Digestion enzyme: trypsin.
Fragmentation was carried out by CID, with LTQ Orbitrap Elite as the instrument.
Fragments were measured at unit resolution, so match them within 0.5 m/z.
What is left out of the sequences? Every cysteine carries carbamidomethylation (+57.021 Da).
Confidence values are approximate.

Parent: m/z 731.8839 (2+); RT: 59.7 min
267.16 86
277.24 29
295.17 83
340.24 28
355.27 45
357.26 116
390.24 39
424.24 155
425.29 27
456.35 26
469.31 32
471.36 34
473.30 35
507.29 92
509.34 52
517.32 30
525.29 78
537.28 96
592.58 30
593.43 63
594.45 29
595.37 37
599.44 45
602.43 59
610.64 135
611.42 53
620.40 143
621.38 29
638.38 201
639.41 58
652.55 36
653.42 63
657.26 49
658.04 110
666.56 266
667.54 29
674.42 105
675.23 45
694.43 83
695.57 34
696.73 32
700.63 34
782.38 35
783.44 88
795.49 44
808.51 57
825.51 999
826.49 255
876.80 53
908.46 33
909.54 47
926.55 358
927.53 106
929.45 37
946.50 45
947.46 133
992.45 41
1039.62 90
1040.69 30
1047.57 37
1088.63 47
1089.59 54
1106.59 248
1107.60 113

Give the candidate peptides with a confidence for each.
#1 FFEITPEKNPQL | very high, 99%

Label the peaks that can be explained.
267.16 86 a2
277.24 29 b2-H2O
295.17 83 b2
340.24 28 y3-NH3
355.27 45 none
357.26 116 y3
390.24 39 none
424.24 155 b3
425.29 27 b3+i
456.35 26 none
469.31 32 none
471.36 34 y4
473.30 35 none
507.29 92 none
509.34 52 a4
517.32 30 none
525.29 78 none
537.28 96 b4
592.58 30 none
593.43 63 none
594.45 29 none
595.37 37 none
599.44 45 y5
602.43 59 none
610.64 135 none
611.42 53 none
620.40 143 b5-H2O
621.38 29 b5-H2O+i
638.38 201 b5
639.41 58 b5+i
652.55 36 none
653.42 63 none
657.26 49 none
658.04 110 none
666.56 266 b11(2+)
667.54 29 none
674.42 105 none
675.23 45 none
694.43 83 none
695.57 34 none
696.73 32 none
700.63 34 none
782.38 35 none
783.44 88 none
795.49 44 none
808.51 57 y7-NH3
825.51 999 y7
826.49 255 y7+i
876.80 53 none
908.46 33 y8-H2O
909.54 47 y8-NH3
926.55 358 y8
927.53 106 y8+i
929.45 37 none
946.50 45 none
947.46 133 none
992.45 41 b8
1039.62 90 y9
1040.69 30 y9+i
1047.57 37 none
1088.63 47 b9-H2O
1089.59 54 b9-NH3
1106.59 248 b9
1107.60 113 b9+i